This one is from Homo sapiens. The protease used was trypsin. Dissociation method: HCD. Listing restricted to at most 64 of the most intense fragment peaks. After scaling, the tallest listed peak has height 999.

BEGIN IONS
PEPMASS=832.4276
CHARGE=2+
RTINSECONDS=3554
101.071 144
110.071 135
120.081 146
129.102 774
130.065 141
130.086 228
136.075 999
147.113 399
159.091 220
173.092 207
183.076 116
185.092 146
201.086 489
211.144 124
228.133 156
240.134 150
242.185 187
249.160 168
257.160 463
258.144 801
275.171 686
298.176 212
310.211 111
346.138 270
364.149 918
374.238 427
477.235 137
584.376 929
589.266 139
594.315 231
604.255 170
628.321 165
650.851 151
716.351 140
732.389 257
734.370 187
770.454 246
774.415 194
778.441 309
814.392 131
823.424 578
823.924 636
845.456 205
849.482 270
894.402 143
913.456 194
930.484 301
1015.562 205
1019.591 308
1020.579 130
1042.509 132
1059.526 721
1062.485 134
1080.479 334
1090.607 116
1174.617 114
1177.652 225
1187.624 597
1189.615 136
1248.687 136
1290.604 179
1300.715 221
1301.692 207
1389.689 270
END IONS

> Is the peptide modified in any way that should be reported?
Affirmative: carbamidomethylation on C7.

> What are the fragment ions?
immonium Q at 101.071; y1-H2O at 129.102; y1-NH3 at 130.086; immonium Y at 136.075; y1 at 147.113; immonium W at 159.091; a2 at 173.092; b2-H2O at 183.076; b2 at 201.086; internal-PL at 211.144; internal-VQ at 228.133; internal-LK at 242.185; y2-H2O at 257.160; y2-NH3 at 258.144; y2 at 275.171; internal-PLV at 310.211; b3-H2O at 346.138; b3 at 364.149; y3 at 374.238; b4 at 477.235; y5 at 584.376; b9²⁺ at 589.266; y9²⁺ at 594.315; internal-KEC[Carbamidomethyl]W at 604.255; y10²⁺ at 650.851; y11²⁺ at 732.389; b6 at 734.370; y6 at 770.454; prec-H2O²⁺ at 823.424; prec-H2O²⁺ iso1 at 823.924; b7 at 894.402; y7-NH3 at 913.456; y7 at 930.484; y8-NH3 at 1042.509; y8 at 1059.526; b8 at 1080.479; y9 at 1187.624; b10 at 1290.604; y10 at 1300.715; b11 at 1389.689

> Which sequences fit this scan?
EAYLKEC[Carbamidomethyl]WPLVQK [almost certain, 99%]

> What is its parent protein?
KRR1 small subunit processome component homolog (KRR1, Q13601), residues 69 to 81.

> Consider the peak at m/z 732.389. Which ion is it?
m/z 732.389 corresponds to y11²⁺, i.e. the last 11 residues (YLKECWPLVQK), charge 2+.